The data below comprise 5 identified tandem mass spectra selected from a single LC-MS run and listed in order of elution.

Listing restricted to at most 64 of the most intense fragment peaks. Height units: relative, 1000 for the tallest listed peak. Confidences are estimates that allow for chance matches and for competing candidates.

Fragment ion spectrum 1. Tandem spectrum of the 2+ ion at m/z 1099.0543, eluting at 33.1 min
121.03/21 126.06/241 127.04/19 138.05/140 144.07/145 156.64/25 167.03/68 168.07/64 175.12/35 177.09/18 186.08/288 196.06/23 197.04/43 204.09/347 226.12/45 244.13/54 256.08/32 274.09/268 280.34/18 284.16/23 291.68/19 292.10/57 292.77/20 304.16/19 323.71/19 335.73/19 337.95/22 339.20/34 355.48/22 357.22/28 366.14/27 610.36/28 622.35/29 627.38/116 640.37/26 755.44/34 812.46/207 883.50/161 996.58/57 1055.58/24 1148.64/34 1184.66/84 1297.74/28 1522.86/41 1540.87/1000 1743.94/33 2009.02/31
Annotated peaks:
  175.12 y1+ +R
  304.16 y2+ +E
  627.38 y5+ +PLL
  755.44 y6+ +Q
  812.46 y7+ +G
  883.50 y8+ +A
  996.58 y9+ +L
  1184.66 y11+ +ST
  1297.74 y12+ +L
  244.13 b3+ +AAT
  357.22 b4+ +L
  610.36 y5-NH3+
  226.12 b3-H2O+
  339.20 b4-H2O+
  640.37 b7-H2O+
  138.05 HexNAc fragment oxonium
  144.07 HexNAc fragment oxonium
  168.07 HexNAc-2H2O oxonium
  186.08 HexNAc-H2O oxonium
  204.09 HexNAc oxonium
  274.09 NeuAc-H2O oxonium
  292.10 NeuAc oxonium
  366.14 HexHexNAc oxonium
  1540.87 Y0+
  1743.94 Y1+
Likeliest peptide: AATLSTLAGQPLLER with O-linked sugar of composition HexNAc1Hex1NeuAc1 (+656.228 Da) (unlocalised) (0.90)

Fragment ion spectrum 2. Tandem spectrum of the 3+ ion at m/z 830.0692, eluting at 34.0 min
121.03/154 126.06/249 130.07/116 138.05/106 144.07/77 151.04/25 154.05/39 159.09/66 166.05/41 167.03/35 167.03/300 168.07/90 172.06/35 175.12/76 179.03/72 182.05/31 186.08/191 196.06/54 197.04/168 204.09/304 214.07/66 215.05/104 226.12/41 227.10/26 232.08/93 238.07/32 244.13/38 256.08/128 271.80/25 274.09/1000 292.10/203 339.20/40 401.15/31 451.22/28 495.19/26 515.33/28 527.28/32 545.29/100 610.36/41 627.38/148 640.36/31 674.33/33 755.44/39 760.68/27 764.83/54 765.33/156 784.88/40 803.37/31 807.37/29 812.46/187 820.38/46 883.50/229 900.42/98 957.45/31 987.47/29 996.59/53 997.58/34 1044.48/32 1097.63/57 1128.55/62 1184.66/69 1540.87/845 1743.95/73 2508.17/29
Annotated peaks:
  175.12 y1+ +R
  627.38 y5+
  755.44 y6+ +Q
  812.46 y7+ +G
  883.50 y8+ +A
  996.59 y9+ +L
  1097.63 y10+ +T
  1184.66 y11+ +S
  244.13 b3+ +AAT
  545.29 b6+ +LST
  610.36 y5-NH3+
  226.12 b3-H2O+
  339.20 b4-H2O+
  527.28 b6-H2O+
  640.36 b7-H2O+
  138.05 HexNAc fragment oxonium
  144.07 HexNAc fragment oxonium
  168.07 HexNAc-2H2O oxonium
  186.08 HexNAc-H2O oxonium
  204.09 HexNAc oxonium
  274.09 NeuAc-H2O oxonium
  292.10 NeuAc oxonium
  1540.87 Y0+
  1743.95 Y1+
Likeliest peptide: AATLSTLAGQPLLER with O-linked sugar of composition HexNAc1Hex1NeuAc2 (+947.323 Da); the site is not settled (0.90)

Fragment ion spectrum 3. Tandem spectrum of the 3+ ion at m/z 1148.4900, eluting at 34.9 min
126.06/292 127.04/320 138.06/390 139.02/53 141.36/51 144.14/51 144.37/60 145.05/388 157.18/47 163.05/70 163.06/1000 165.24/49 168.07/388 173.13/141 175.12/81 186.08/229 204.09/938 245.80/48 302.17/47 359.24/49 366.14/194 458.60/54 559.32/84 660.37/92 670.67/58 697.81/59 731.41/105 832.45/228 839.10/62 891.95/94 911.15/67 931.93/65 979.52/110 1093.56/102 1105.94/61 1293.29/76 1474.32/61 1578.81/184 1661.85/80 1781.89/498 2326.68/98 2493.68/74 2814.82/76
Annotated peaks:
  175.12 y1+ +R
  359.24 y3+ +AL
  559.32 y5+ +AE
  660.37 y6+ +T
  731.41 y7+ +A
  832.45 y8+ +T
  979.52 y9+ +F
  1093.56 y10+ +N
  173.13 a2+
  138.06 HexNAc fragment oxonium
  168.07 HexNAc-2H2O oxonium
  186.08 HexNAc-H2O oxonium
  204.09 HexNAc oxonium
  366.14 HexHexNAc oxonium
  1578.81 Y0+
  1781.89 Y1+
Likeliest peptide: SLGEVN(HexNAc2Hex9)FTATAEALR (0.90)
Monoisotopic mass: 3442.4391 Da
Order not fixed by the main ion series: S1-V5, A11-E12, A13-L14

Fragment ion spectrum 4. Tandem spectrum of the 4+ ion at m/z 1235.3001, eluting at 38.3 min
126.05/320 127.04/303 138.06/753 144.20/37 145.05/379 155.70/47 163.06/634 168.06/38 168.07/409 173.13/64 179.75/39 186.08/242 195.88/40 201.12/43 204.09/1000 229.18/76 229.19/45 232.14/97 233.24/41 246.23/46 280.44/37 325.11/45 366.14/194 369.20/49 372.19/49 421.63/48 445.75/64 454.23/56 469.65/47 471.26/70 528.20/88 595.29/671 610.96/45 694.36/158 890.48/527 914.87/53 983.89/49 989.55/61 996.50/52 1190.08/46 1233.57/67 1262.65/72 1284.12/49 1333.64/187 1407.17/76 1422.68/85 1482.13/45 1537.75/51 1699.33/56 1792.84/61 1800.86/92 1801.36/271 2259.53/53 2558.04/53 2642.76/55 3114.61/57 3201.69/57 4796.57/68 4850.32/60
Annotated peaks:
  232.14 y2+ +GR
  369.20 y3+ +H
  595.29 y5+ +PE
  694.36 y6+ +V
  890.48 y8+ +PV
  445.75 y8++
  989.55 y9+ +V
  1262.65 y12+ +GSE
  1422.68 y13+ +C(cam)
  1190.08 y22++
  1233.57 y23++ +S
  1333.64 y25++ +TV
  1407.17 y26++ +F
  201.12 b2+ +SL
  372.19 b4+ +GN
  471.26 b5+ +V
  454.23 b5-NH3+
  173.13 a2+
  138.06 HexNAc fragment oxonium
  168.07 HexNAc-2H2O oxonium
  186.08 HexNAc-H2O oxonium
  204.09 HexNAc oxonium
  366.14 HexHexNAc oxonium
  528.20 Hex2HexNAc oxonium
  1699.33 Y0++
  1800.86 Y1++
  1801.36 Y1++ M+1
Likeliest peptide: SLGNVN(HexNAc2Hex7)FTVSAEAVESQELC(cam)GSEVPVVPEHGR (0.90)
Monoisotopic mass: 4937.1541 Da
Order not fixed by the main ion series: S1-L2, G3-N4, T8-V9, A11-L19, G21-E23, P25-V26, P28-E29, G31-R32

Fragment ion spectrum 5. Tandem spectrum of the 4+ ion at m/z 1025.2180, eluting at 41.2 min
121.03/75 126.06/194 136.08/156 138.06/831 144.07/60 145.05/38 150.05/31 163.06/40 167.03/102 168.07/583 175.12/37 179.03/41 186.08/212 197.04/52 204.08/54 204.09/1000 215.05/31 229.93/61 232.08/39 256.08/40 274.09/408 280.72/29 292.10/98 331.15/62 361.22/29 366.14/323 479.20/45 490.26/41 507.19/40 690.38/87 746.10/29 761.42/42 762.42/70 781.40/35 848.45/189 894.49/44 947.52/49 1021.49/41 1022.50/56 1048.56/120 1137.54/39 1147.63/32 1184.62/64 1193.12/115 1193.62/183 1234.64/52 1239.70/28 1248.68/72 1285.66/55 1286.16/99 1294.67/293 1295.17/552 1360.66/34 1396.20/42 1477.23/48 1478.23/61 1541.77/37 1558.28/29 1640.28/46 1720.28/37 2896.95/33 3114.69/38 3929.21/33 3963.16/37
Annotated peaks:
  175.12 y1+ +R
  361.22 y3+ +SV
  490.26 y4+ +E
  690.38 y6+ +SL
  761.42 y7+ +A
  848.45 y8+ +S
  947.52 y9+ +V
  1048.56 y10+ +T
  1147.63 y11+ +V
  1248.68 y12+ +T
  331.15 b3+ +GC(cam)L
  781.40 b7+
  894.49 b8+ +L
  138.06 HexNAc fragment oxonium
  144.07 HexNAc fragment oxonium
  168.07 HexNAc-2H2O oxonium
  186.08 HexNAc-H2O oxonium
  204.09 HexNAc oxonium
  274.09 NeuAc-H2O oxonium
  292.10 NeuAc oxonium
  366.14 HexHexNAc oxonium
  1193.12 Y0++
  1294.67 Y1++
  1396.20 Y2++
  1477.23 Y3++
  762.42 y7+ M+1
  1193.62 Y0++ M+1
  1295.17 Y1++ M+1
Likeliest peptide: GC(cam)LLLSHLN(HexNAc3Hex5NeuAc1)ETVTVSASLESVR picked at isotope +2 (0.90)
Monoisotopic mass: 4094.8346 Da
Order not fixed by the main ion series: G1-L3, L4-H7, N9-E10, S17-L18, S20-V21

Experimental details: Proteolysis: trypsin. The instrument used was Q Exactive.